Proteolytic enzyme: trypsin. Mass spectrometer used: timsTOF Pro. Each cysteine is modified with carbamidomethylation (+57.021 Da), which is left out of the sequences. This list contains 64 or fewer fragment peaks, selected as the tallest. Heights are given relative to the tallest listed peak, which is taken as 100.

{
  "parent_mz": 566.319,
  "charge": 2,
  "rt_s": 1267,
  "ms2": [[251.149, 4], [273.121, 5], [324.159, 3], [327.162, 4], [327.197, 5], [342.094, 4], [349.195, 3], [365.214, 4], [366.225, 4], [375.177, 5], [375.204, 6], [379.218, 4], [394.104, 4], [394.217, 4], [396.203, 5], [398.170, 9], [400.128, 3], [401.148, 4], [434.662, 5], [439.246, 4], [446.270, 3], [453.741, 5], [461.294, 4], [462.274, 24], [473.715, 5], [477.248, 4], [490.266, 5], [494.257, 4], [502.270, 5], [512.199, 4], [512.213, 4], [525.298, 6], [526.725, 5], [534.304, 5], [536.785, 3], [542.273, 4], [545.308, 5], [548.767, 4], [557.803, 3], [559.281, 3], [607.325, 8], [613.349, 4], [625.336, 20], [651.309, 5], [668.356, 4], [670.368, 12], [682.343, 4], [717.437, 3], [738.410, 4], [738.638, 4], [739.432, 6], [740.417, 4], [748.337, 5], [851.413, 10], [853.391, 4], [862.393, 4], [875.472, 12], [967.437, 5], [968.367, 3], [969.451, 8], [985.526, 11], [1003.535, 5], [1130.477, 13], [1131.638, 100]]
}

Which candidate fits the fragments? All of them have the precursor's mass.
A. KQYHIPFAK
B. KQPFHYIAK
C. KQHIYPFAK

Chosen: C (KQHIYPFAK).

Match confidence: confident
Ions assigned: 365.214 y3, 366.225 a3, 375.204 b6-H2O++, 394.217 b3, 462.274 y4, 502.270 y8++, 542.273 internal QHIY, 557.803 p-NH3++, 625.336 y5, 670.368 b5, 738.410 y6, 875.472 y7, 985.526 b8, 1003.535 y8